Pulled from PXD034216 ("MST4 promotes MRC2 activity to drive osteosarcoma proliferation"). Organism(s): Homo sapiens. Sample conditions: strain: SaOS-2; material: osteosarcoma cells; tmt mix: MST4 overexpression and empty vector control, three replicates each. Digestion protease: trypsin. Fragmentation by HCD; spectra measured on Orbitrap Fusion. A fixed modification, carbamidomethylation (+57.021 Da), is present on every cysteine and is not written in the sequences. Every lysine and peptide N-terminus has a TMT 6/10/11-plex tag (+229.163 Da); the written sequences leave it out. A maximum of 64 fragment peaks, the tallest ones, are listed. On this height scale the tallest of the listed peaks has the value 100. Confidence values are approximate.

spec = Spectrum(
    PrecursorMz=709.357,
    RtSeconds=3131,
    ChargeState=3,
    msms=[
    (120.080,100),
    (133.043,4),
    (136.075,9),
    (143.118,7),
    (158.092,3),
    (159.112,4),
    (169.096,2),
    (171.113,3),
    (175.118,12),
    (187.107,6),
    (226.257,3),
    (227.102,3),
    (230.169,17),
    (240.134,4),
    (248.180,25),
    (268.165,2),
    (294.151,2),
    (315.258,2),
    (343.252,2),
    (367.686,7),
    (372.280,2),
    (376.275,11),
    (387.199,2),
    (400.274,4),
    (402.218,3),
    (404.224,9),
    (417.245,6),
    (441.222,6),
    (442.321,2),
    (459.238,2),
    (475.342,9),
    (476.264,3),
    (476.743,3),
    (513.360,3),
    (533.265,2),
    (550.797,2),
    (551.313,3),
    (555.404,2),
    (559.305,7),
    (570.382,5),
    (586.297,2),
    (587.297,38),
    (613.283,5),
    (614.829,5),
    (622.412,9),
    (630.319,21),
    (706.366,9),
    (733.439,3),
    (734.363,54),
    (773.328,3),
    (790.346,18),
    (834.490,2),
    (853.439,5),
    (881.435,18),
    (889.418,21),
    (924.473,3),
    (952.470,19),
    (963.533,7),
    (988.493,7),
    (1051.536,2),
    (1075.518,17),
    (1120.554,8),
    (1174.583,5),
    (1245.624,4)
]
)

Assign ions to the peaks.
ion	m/z
immonium F	120.080
b5	734.363
b4	587.297
y8	889.418
y6	630.319
b7	952.470
b6	881.435
y7	790.346
intact tag	230.169
y10	1075.518
y1	175.118
a5	706.366
y4	404.224
b9-H2O	1120.554
a4	559.305
y9	988.493
int. AV-CO	143.118
int. VS	187.107
y11	1174.583
a6	853.439
immonium C(cam)	133.043
int. VS-CO	159.112
y12	1245.624
int. PE	227.102
a7	924.473
int. AV	171.113
y7-NH3	773.328
y1-NH3	158.092
b2	402.218
y4-NH3	387.199
b8	1051.536
b3	459.238
y5	533.265
int. VS-H2O	169.096

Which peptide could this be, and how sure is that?
1) GDGQFFAVSVVCPETGAR, 99%

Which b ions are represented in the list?
b2, b3, b4, b5, b6, b7 and b8.

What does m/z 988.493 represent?
m/z 988.493 is due to y9, that is, the last 9 residues (VVCPETGAR), charge 1+.

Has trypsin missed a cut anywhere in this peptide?
Missed sites: 0.

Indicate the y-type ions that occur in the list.
y1, y4, y5, y6, y7, y8, y9, y10, y11 and y12.